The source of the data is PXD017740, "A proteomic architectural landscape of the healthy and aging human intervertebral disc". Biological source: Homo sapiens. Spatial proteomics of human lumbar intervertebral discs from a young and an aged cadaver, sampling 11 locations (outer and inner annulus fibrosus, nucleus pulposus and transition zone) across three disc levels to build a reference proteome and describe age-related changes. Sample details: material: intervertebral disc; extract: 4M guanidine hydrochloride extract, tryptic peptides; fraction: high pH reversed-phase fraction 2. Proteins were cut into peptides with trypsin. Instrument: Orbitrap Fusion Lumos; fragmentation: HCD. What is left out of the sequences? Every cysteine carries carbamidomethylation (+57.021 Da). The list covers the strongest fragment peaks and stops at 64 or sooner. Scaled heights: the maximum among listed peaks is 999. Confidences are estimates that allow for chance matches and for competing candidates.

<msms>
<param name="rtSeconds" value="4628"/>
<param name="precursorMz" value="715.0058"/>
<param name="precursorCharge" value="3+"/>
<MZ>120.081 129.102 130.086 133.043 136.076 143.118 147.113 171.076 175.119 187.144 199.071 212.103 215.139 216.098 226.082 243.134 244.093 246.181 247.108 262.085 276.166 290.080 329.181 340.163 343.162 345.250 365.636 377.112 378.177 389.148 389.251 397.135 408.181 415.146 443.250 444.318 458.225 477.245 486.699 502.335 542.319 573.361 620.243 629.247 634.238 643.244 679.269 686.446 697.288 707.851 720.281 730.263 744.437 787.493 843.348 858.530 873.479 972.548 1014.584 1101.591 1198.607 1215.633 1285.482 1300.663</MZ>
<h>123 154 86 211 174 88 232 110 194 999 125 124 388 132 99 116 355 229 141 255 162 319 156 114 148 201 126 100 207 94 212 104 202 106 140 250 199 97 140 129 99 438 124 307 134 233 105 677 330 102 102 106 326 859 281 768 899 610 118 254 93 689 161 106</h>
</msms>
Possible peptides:
#1 CEVM(+15.99)HGIED(-18.01)SEATLEVVVK: 0.40
#2 CEVM(+15.99)HGIEDS(-18.01)EATLEVVVK: 0.25
#3 CEVM(+15.99)HGIEDSE(-18.01)ATLEVVVK: 0.20
#4 something unlisted: 0.15
The peaks do not settle the modification site.
Species: Homo sapiens
Matched peaks under the best match: 129.10 is y1-H2O; 130.09 is y1-NH3; 133.04 is a1; 147.11 is y1; 246.18 is y2; 262.09 is a2; 290.08 is b2; 345.25 is y3; 365.64 is b6^2+; 389.15 is b3; 443.25 is internal-TLEV; 444.32 is y4; 486.70 is b8^2+; 573.36 is y5; 634.24 is b11-H2O^2+; 643.24 is b11^2+; 686.45 is y6; 720.28 is b13-H2O^2+; 730.26 is b6; 787.49 is y7; 843.35 is b7; 858.53 is y8; 1285.48 is b11; 1300.66 is y12